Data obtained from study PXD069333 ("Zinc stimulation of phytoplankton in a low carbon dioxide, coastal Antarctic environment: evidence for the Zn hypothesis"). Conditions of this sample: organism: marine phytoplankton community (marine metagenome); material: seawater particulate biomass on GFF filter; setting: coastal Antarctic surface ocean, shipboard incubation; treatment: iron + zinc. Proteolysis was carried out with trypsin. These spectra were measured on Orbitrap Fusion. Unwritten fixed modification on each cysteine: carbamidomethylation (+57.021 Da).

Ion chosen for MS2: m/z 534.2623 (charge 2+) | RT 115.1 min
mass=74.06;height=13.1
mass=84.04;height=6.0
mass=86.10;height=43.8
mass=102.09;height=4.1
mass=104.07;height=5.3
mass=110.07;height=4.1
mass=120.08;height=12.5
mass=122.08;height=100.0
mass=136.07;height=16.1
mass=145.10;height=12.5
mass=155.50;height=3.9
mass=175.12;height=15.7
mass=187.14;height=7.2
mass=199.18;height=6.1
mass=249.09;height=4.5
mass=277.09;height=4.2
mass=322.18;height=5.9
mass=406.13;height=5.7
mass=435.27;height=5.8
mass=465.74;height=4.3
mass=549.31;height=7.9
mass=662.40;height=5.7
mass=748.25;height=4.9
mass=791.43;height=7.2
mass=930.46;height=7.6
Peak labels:
175.12  y1
322.18  y2
435.27  y3
549.31  y4
662.40  y5
791.43  y6
277.09  b2
406.13  b3
249.09  a2
84.04  imm. E-H2O
86.10  imm. L/I
120.08  imm. F
Top candidate: M[Oxidation]EELNLFR - 99%
PTMs: oxidation on M1 | Chemical formula: C46H74N12O15S | Theoretical neutral mass: 1066.5117 Da | Explained intensity: 40% | Backbone bonds with an ion: 6 of 7 | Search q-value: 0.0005 | Neutral mass: 1066.510 Da | Stretches of unproven order: M1-E2